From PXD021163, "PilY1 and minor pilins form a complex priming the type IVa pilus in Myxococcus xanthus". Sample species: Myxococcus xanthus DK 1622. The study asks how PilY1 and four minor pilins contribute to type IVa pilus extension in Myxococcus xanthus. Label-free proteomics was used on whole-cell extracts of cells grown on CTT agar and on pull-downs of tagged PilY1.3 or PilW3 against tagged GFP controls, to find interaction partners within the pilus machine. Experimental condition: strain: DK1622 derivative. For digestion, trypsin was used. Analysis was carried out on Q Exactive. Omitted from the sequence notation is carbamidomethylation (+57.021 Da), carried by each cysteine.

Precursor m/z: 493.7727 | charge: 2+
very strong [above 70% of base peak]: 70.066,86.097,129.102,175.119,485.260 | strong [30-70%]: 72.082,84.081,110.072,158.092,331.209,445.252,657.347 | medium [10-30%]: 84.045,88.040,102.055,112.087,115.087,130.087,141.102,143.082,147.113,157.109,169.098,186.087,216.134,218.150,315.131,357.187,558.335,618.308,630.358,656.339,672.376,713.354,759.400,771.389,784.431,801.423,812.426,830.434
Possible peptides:
#1 RAEGLEGVR | 0.99
Mods: none; Elemental formula: C40H71N15O14; Calculated mass: 985.5305 Da; Intensity explained: 49%; Bond coverage: 6 of 8; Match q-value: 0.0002; Protein match: DNA ligase (ligA, Q1D0P7); Species: Myxococcus xanthus; Observed mass: 985.531 Da; Residues whose order the peaks leave open: G4-E6
Peak assignments:
- 72.082: immonium V
- 84.045: immonium E-H2O
- 86.097: immonium L/I
- 102.055: immonium E
- 112.087: immonium R-NH3
- 157.109: y1-H2O
- 158.092: y1-NH3
- 175.119: y1
- 331.209: y3
- 357.187: b3
- 485.260: p-NH3²⁺
- 630.358: y6
- 656.339: b6
- 713.354: b7
- 759.400: y7
- 784.431: a8
- 812.426: b8
- 830.434: y8